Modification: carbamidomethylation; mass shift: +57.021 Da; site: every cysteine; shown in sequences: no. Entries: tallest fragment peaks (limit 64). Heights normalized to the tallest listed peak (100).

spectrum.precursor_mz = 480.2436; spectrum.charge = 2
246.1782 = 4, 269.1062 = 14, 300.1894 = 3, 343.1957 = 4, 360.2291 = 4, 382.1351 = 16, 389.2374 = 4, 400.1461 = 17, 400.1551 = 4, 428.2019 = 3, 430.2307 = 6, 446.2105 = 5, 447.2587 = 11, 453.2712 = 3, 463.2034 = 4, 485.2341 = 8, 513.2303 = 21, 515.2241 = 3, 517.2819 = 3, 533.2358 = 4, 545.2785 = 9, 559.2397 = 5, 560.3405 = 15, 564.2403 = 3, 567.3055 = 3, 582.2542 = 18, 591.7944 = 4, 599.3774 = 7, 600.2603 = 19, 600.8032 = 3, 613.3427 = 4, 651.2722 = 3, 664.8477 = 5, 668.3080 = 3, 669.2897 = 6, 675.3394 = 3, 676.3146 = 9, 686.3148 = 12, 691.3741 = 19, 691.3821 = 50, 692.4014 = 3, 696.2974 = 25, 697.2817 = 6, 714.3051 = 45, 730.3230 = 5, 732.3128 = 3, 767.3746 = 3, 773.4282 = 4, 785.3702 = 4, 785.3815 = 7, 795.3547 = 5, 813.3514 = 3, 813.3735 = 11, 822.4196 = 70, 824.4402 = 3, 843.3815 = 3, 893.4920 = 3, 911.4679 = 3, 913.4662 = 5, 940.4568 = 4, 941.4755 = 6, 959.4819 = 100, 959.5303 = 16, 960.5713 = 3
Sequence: HMMISNVK [99%]
Chemical formula: C40H70N12O11S2 | Precursor error: -0.2 ppm | Matched intensity: 72% | Stretches of unproven order: none
Peaks accounted for:
| m/z | ion |
|---|---|
| 246.1782 | y2 |
| 269.1062 | b2 |
| 343.1957 | y3-17 |
| 382.1351 | b3-18 |
| 400.1461 | b3 |
| 430.2307 | y4-17 |
| 447.2587 | y4 |
| 463.2034 | int. MMIS |
| 485.2341 | a4 |
| 513.2303 | b4 |
| 560.3405 | y5 |
| 582.2542 | b5-18 |
| 600.2603 | b5 |
| 686.3148 | a6 |
| 691.3821 | y6 |
| 696.2974 | b6-18 |
| 697.2817 | b6-17 |
| 714.3051 | b6 |
| 785.3815 | a7 |
| 795.3547 | b7-18 |
| 813.3735 | b7 |
| 822.4196 | y7 |
| 959.4819 | precursor |

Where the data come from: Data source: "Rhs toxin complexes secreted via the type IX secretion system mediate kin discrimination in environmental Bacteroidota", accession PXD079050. Derived from Chryseobacterium nematophagum. The sample: material: culture supernatant (secreted proteins); time: overnight culture; extract: TCA precipitation. The digesting enzyme was trypsin. These spectra were measured on timsTOF HT.